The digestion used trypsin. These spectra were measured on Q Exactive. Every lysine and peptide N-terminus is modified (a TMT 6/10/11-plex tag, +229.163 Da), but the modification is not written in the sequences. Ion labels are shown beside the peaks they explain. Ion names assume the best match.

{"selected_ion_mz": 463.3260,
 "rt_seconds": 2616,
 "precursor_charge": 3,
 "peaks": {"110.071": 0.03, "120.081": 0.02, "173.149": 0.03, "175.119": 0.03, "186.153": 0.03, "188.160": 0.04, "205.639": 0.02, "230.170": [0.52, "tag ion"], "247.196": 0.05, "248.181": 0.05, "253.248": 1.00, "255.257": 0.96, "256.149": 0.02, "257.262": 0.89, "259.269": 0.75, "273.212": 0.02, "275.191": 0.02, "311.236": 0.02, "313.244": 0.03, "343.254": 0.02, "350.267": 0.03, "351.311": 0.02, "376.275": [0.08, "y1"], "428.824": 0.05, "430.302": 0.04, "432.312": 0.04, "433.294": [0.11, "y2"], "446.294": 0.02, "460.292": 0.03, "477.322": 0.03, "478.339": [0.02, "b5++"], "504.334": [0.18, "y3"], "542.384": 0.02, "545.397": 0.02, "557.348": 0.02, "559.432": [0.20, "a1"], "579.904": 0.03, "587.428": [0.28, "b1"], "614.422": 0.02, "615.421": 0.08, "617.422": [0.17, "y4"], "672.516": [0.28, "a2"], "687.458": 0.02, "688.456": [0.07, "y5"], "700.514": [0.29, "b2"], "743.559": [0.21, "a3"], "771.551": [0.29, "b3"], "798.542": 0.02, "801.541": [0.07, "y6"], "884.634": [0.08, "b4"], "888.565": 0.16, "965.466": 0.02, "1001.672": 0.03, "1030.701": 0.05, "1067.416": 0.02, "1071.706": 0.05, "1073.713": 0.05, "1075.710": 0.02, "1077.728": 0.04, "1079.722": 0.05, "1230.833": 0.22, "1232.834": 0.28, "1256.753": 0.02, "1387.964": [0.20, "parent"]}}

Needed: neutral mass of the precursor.
1386.956 Da, from (m/z − 1.00728) × 3.

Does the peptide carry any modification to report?
No modification to report.

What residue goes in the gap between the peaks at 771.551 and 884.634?
Between the peaks lies a gap of 113.083, matching leucine or isoleucine (L/I), for which the residue mass is 113.084.

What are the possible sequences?
KLALAGK, 0.99